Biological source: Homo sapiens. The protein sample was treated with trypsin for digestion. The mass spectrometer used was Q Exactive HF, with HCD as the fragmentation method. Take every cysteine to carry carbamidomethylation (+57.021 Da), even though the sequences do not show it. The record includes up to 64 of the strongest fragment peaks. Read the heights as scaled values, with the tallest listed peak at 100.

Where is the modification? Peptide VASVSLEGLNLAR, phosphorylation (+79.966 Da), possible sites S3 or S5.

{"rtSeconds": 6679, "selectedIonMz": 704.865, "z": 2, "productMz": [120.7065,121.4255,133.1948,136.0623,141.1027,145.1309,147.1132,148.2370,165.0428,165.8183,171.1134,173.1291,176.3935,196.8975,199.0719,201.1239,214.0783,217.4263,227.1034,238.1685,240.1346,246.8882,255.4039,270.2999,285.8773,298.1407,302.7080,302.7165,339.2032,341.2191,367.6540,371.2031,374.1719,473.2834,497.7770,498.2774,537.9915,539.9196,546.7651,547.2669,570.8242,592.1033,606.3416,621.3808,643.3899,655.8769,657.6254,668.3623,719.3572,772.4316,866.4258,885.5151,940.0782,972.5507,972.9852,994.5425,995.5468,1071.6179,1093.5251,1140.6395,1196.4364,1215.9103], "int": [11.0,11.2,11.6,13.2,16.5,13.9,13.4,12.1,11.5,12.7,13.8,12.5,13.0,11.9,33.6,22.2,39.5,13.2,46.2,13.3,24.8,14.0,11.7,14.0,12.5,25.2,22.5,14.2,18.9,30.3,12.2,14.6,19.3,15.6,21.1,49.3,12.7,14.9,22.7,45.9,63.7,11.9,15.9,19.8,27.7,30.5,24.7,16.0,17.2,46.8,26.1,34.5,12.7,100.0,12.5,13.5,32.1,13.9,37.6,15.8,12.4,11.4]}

The peptide is VAS[Phospho]VSLEGLNLAR, with the modification on S3. Ion(s) y9 at 972.5507 and y10 at 1071.6179: match for S3, no match for S5.

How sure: almost certain, 99%
Fragment ions: 171.1134: b2 | 240.1346: b3-H3PO4 | 339.2032: b4-H3PO4 | 341.2191: internal LNL | 473.2834: y4 | 570.8242: y11-H3PO4++ | 606.3416: y12-H3PO4++ | 643.3899: y6 | 655.8769: prec-H3PO4++ | 668.3623: b7-H3PO4 | 772.4316: y7 | 885.5151: y8 | 972.5507: y9 | 1071.6179: y10 | 1140.6395: y11-H3PO4